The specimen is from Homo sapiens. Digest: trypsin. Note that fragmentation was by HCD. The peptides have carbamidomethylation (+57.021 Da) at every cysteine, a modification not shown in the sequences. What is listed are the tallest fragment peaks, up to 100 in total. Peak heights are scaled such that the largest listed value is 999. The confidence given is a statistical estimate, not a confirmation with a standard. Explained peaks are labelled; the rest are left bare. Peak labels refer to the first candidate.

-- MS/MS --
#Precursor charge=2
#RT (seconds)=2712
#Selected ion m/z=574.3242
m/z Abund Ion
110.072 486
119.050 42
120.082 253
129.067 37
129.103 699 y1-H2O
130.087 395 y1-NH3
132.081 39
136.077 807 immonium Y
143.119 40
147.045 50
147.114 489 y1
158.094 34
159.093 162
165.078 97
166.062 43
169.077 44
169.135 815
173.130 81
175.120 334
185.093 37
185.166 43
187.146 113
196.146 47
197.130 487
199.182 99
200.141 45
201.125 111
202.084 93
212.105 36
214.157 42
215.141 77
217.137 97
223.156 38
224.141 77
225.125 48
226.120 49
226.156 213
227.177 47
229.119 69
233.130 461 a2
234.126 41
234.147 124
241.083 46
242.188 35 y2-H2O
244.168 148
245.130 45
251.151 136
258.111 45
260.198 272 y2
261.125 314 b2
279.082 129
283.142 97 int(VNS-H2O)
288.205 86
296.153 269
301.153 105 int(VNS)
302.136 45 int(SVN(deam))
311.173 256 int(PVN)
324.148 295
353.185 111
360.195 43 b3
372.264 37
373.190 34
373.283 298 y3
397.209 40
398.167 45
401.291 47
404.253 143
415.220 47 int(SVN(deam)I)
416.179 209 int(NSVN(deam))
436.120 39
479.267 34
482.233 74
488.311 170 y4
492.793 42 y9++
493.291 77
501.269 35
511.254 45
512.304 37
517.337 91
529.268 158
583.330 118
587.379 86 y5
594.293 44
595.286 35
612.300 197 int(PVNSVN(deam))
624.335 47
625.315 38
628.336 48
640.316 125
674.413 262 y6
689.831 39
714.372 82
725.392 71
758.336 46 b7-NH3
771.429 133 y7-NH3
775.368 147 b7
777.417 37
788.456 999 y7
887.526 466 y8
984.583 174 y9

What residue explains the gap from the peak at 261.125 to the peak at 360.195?
Peak-to-peak difference 99.070; matches valine (V), residue mass 99.068.

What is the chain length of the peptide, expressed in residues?
Its length is 10 residues.

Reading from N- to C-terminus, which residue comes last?
Lysine (K)

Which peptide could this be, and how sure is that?
YPVNSVN(deam)ILK
Confidence: 0.99

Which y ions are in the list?
y1, y2, y3, y4, y5, y6, y7, y8 and y9.

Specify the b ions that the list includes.
b2, b3 and b7.